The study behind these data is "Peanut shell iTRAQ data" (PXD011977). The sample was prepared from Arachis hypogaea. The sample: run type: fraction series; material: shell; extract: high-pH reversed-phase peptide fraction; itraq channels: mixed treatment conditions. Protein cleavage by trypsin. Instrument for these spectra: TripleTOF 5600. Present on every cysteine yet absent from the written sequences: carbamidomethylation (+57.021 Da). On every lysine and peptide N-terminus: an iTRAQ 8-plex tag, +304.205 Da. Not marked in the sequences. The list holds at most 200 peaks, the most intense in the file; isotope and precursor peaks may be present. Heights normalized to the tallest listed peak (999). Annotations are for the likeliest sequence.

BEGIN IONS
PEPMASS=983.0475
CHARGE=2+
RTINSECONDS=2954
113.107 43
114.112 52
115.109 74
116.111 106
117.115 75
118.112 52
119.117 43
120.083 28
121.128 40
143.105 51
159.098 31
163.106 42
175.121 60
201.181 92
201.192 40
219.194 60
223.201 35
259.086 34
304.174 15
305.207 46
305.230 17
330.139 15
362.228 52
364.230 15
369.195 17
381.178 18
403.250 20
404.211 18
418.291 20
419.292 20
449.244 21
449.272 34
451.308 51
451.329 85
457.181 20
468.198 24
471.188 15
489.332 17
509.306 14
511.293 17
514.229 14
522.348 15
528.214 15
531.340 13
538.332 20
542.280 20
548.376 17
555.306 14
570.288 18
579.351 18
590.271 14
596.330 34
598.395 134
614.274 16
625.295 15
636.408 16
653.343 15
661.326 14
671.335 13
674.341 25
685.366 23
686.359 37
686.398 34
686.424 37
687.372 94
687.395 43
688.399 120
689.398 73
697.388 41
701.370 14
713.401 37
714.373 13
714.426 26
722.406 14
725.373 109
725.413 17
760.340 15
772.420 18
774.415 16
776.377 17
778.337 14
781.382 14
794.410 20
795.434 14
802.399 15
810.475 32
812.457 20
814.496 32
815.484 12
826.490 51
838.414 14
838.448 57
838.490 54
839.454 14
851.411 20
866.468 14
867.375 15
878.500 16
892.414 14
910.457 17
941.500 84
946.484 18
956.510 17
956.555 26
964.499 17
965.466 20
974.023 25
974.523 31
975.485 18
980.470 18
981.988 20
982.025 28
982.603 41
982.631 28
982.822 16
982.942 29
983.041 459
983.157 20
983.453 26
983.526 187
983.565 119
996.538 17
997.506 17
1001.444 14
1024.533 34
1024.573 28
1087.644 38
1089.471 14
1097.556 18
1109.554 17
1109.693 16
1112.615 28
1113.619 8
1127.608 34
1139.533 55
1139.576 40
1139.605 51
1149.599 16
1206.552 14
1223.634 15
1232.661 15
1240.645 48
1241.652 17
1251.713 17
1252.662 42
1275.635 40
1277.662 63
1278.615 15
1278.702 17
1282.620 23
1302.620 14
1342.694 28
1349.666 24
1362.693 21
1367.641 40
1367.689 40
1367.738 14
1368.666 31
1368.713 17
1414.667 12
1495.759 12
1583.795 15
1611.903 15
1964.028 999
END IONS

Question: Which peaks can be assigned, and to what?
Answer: 451.31: y1, 598.40: y2, 713.40: y3, 826.49: y4, 1127.61: y6, 685.37: y8^2+, 362.23: b1, 449.27: b2, 596.33: b3, 725.37: b4, 838.45: b5, 1024.53: b6, 1139.58: b7, 1252.66: b8, 1367.69: b9, 555.31: y6-H2O^2+, 1223.63: y7-NH3, 1349.67: b9-H2O, 996.54: a6, 974.02: parent-H2O^2+, 113.11: reporter, 114.11: reporter, 115.11: reporter, 116.11: reporter, 117.12: reporter, 118.11: reporter, 119.12: reporter, 839.45: b5 iso1, 974.52: parent-H2O^2+ iso1

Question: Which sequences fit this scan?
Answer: GSFELWDLDFK, 99%

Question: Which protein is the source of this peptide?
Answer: Carbonic anhydrase (Ahy_B03g062761, A0A444ZV68), residues 262 to 272; it is shared, with other genes numbering 1.

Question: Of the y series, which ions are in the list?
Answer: y1, y2, y3, y4, y6 and y8.

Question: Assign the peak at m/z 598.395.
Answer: m/z 598.395 is labelled y2, which refers to the last 2 residues (FK), charge 1+.

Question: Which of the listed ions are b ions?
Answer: b1, b2, b3, b4, b5, b6, b7, b8 and b9.